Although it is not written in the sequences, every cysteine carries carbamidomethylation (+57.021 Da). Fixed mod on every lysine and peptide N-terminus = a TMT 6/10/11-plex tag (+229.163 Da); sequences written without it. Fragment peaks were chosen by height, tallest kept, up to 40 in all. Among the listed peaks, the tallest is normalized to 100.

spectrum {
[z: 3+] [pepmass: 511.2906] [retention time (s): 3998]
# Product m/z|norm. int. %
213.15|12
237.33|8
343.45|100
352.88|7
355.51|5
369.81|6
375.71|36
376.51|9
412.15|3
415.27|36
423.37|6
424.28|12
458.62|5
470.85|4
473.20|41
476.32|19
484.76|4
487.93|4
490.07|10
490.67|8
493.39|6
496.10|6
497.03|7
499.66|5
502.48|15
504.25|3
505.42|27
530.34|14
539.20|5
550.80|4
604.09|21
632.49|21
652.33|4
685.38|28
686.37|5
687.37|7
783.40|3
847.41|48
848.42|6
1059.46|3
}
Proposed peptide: ILSGSCPDPK
Assignment confidence: 98%
Formula: C61[13C]8H116N14[15N]2O20S | Monoisotopic mass: 1530.8482 Da | Mass error: +1.2 ppm | From protein: Deubiquitinating protein VCPIP1 (Vcpip1, Q8CDG3) | Measured neutral mass: 1530.850 Da
Peak annotations:
237.33 y2 2+
343.45 y4 2+ or b1
415.27 b6-H2O 2+
423.37 y5 2+
424.28 b6 2+
473.20 y2
505.42 p-H2O 3+
685.38 y4
686.37 y4 isotope
687.37 b5
847.41 b6
848.42 b6 isotope
1059.46 b8

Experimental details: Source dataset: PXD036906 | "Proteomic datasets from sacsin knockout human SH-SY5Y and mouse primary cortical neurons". The sample material stems from Mus musculus. Proteolytic enzyme: trypsin. Ion dissociation was performed by CID. The fragment scans are low resolution (about ±0.5 m/z).